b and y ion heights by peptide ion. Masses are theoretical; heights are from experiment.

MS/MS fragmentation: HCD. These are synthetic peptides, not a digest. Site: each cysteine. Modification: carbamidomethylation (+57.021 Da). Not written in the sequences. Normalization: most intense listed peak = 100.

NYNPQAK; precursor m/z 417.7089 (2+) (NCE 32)
147.113 <17%> [y1]
218.150 <22%> [y2]
278.114 <22%> [b2]
346.208 <10%> [y3]
392.156 <6%> [b3]
443.261 <100%> [y4]
557.304 <47%> [y5]
720.367 <12%> [y6]

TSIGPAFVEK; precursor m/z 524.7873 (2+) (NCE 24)
147.113 <2%> [y1]
189.087 <28%> [b2]
276.155 <2%> [y2]
302.171 <5%> [b3]
345.695 <9%> [y6(2+)]
359.193 <9%> [b4]
374.205 <2%> [y7(2+)]
375.224 <3%> [y3]
430.747 <24%> [y8(2+)]
474.263 <4%> [y9(2+)]
522.292 <2%> [y4]
527.282 <1%> [b6]
593.329 <1%> [y5]
674.351 <1%> [b7]
690.382 <33%> [y6]
747.404 <100%> [y7]
773.419 <1%> [b8]
860.488 <38%> [y8]
902.462 <1%> [b9]
947.520 <4%> [y9]

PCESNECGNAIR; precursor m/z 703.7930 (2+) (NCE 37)
175.119 <47%> [y1]
258.091 <80%> [b2]
288.203 <13%> [y2]
359.240 <13%> [y3]
387.133 <24%> [b3]
473.283 <7%> [y4]
474.165 <10%> [b4]
530.305 <36%> [y5]
588.208 <3%> [b5]
655.267 <1%> [y11(2+)]
690.335 <71%> [y6]
717.251 <3%> [b6]
819.378 <39%> [y7]
877.281 <1%> [b7]
933.421 <42%> [y8]
1020.453 <100%> [y9]
1048.346 <1%> [b9]
1119.383 <1%> [b10]
1149.495 <90%> [y10]
1309.526 <75%> [y11]

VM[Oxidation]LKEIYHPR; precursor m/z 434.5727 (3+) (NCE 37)
175.119 <46%> [y1]
205.119 <10%> [y3(2+)]
247.111 <14%> [b2]
272.172 <100%> [y2]
286.651 <3%> [y4(2+)]
309.170 <1%> [b5(2+)]
343.193 <3%> [y5(2+)]
360.195 <5%> [b3]
407.714 <2%> [y6(2+)]
409.231 <39%> [y3]
471.761 <16%> [y7(2+)]
488.290 <1%> [b4]
528.303 <4%> [y8(2+)]
572.294 <50%> [y4]
601.821 <2%> [y9(2+)]
617.333 <6%> [b5]
685.378 <44%> [y5]
730.417 <3%> [b6]
814.421 <62%> [y6]
942.516 <14%> [y7]
1055.600 <2%> [y8]

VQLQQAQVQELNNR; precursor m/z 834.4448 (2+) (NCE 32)
175.119 <7%> [y1]
228.134 <100%> [b2]
289.162 <14%> [y2]
341.218 <27%> [b3]
403.205 <22%> [y3]
469.277 <11%> [b4]
500.762 <1%> [y8(2+)]
516.289 <25%> [y4]
536.281 <1%> [y9(2+)]
597.336 <7%> [b5]
600.310 <2%> [y10(2+)]
645.331 <27%> [y5]
664.339 <2%> [y11(2+)]
668.373 <10%> [b6]
720.881 <2%> [y12(2+)]
773.390 <56%> [y6]
796.431 <5%> [b7]
872.458 <47%> [y7]
895.500 <4%> [b8]
1000.517 <50%> [y8]
1023.558 <1%> [b9]
1071.554 <72%> [y9]
1152.601 <1%> [b10]
1199.613 <58%> [y10]
1327.671 <27%> [y11]
1440.755 <27%> [y12]

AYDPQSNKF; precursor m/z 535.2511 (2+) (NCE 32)
166.086 <9%> [y1]
235.108 <34%> [b2]
294.181 <5%> [y2]
312.161 <2%> [y5(2+)]
350.135 <22%> [b3]
360.687 <33%> [y6(2+)]
408.224 <4%> [y3]
418.201 <5%> [y7(2+)]
452.712 <1%> [b8(2+)]
495.256 <16%> [y4]
575.246 <1%> [b5]
623.315 <7%> [y5]
662.278 <1%> [b6]
720.367 <100%> [y6]
776.321 <1%> [b7]
835.394 <36%> [y7]
998.458 <3%> [y8]

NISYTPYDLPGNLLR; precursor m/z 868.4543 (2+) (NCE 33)
175.119 <7%> [y1]
228.134 <50%> [b2]
288.203 <3%> [y2]
315.166 <17%> [b3]
401.287 <2%> [y3]
478.230 <1%> [b4]
515.330 <1%> [y4]
572.352 <3%> [y5]
579.319 <8%> [y10(2+)]
629.843 <4%> [y11(2+)]
669.404 <46%> [y6]
782.488 <46%> [y7]
897.515 <11%> [y8]
1060.579 <7%> [y9]
1157.631 <100%> [y10]
1258.679 <24%> [y11]
1421.742 <10%> [y12]
1508.774 <16%> [y13]

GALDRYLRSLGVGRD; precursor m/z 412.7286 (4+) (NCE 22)
129.066 <4%> [b2]
134.045 <1%> [y1]
174.087 <1%> [y3(2+)]
223.622 <1%> [y4(2+)]
242.150 <1%> [b3]
252.132 <1%> [y5(2+)]
257.143 <1%> [b5(2+)]
347.167 <4%> [y3]
382.552 <1%> [b10(3+)]
401.560 <1%> [b11(3+)]
430.241 <1%> [y8(2+)]
431.246 <2%> [y11(3+)]
446.236 <1%> [y4]
469.588 <16%> [y12(3+)]
486.783 <1%> [y9(2+)]
503.257 <1%> [y5]
507.283 <100%> [y13(3+)]
516.783 <1%> [b9(2+)]
530.962 <4%> [y14(3+)]
568.315 <1%> [y10(2+)]
573.325 <2%> [b10(2+)]
601.836 <5%> [b11(2+)]
651.370 <1%> [b12(2+)]
676.341 <1%> [b6]

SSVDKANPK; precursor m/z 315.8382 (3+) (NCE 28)
147.113 <31%> [y1]
175.071 <14%> [b2]
244.166 <47%> [y2]
336.687 <51%> [y6(2+)]
386.222 <26%> [y7(2+)]
429.246 <31%> [y4]
429.738 <12%> [y8(2+)]
557.341 <33%> [y5]
672.367 <100%> [y6]

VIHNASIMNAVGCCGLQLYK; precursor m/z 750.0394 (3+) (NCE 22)
147.113 <12%> [y1]
310.176 <15%> [y2]
423.260 <10%> [y3]
490.753 <22%> [b9(2+)]
521.246 <11%> [y8(2+)]
526.271 <71%> [b10(2+)]
549.757 <23%> [y9(2+)]
551.319 <9%> [y4]
575.805 <15%> [b11(2+)]
599.291 <14%> [y10(2+)]
604.316 <3%> [b12(2+)]
634.810 <3%> [y11(2+)]
691.831 <4%> [y12(2+)]
721.424 <10%> [y6]
735.415 <9%> [b7]
849.400 <4%> [b16(2+)]
866.455 <12%> [b8]
881.455 <18%> [y7]
913.429 <4%> [b17(2+)]
969.971 <13%> [b18(2+)]
980.498 <5%> [b9]
1041.486 <17%> [y8]
1051.535 <39%> [b10]
1098.507 <100%> [y9]
1150.604 <14%> [b11]
1197.575 <20%> [y10]

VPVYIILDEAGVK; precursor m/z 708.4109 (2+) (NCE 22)
147.113 <8%> [y1]
197.128 <38%> [b2]
246.181 <2%> [y2]
296.197 <31%> [b3]
303.203 <6%> [y3]
374.240 <7%> [y4]
459.260 <26%> [b4]
479.284 <1%> [y9(2+)]
503.282 <9%> [y5]
560.816 <1%> [y10(2+)]
572.344 <33%> [b5]
610.350 <5%> [y11(2+)]
618.309 <24%> [y6]
658.877 <100%> [y12(2+)]
685.428 <19%> [b6]
731.393 <30%> [y7]
798.512 <9%> [b7]
844.477 <44%> [y8]
913.539 <4%> [b8]
957.562 <29%> [y9]
1042.582 <2%> [b9]
1113.619 <2%> [b10]
1120.625 <33%> [y10]
1170.641 <3%> [b11]
1219.693 <17%> [y11]
1269.709 <2%> [b12]
1316.746 <3%> [y12]

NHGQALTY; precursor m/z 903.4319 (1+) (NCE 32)
182.081 <1%> [y1]
252.109 <100%> [b2]
283.129 <6%> [y2]
309.131 <41%> [b3]
396.213 <2%> [y3]
437.189 <56%> [b4]
467.250 <1%> [y4]
508.226 <74%> [b5]
621.310 <48%> [b6]
652.330 <2%> [y6]
722.358 <12%> [b7]
789.389 <12%> [y7]

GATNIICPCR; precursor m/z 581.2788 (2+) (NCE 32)
129.066 <5%> [b2]
175.119 <5%> [y1]
230.114 <5%> [b3]
335.150 <1%> [y2]
344.156 <7%> [b4]
353.162 <1%> [y5(2+)]
409.704 <1%> [y6(2+)]
432.202 <31%> [y3]
457.241 <10%> [b5]
466.726 <1%> [y7(2+)]
517.250 <1%> [y8(2+)]
570.325 <2%> [b6]
592.233 <59%> [y4]
705.317 <100%> [y5]
730.355 <1%> [b7]
818.401 <20%> [y6]
932.444 <12%> [y7]
1033.492 <2%> [y8]

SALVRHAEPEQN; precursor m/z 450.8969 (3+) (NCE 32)
133.061 <62%> [y1]
159.076 <16%> [b2]
261.119 <1%> [y2]
272.160 <11%> [b3]
332.698 <13%> [b6(2+)]
368.217 <21%> [b7(2+)]
371.229 <2%> [b4]
432.738 <100%> [b8(2+)]
481.264 <52%> [b9(2+)]
527.330 <14%> [b5]
545.786 <25%> [b10(2+)]
609.815 <2%> [b11(2+)]
664.389 <19%> [b6]
735.426 <19%> [b7]
864.469 <91%> [b8]
1090.564 <10%> [b10]